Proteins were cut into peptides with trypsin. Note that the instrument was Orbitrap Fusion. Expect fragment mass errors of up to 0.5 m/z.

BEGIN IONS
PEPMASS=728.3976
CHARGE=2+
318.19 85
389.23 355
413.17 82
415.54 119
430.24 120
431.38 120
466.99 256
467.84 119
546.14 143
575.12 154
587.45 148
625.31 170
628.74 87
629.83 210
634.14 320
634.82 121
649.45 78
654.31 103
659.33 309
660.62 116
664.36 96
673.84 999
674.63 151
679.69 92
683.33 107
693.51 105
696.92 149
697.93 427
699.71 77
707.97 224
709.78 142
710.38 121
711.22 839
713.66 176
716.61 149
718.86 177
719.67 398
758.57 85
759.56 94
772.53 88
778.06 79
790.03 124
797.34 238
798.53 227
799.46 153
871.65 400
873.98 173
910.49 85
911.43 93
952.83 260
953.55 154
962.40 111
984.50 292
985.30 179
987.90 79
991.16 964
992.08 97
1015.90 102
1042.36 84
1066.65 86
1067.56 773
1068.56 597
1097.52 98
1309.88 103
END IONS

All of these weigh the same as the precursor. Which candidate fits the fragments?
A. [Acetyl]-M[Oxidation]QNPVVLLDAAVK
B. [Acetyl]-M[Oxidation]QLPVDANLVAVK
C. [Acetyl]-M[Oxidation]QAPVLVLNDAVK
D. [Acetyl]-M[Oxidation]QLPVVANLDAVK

C
Totals of matched b and y ions: 6 for A, 5 for B, 12 for C and 8 for D.

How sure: very high, 99%
Assigned peaks: 1067.56 y10 | 1068.56 y10 isotope | 871.65 y8 | 719.67 parent-H2O^2+ | 389.23 b3 | 634.14 y12^2+ | 659.33 y6 | 797.34 b7 | 953.55 y9-NH3 | 546.14 y5 | 758.57 y7 | 318.19 b2 | 910.49 b8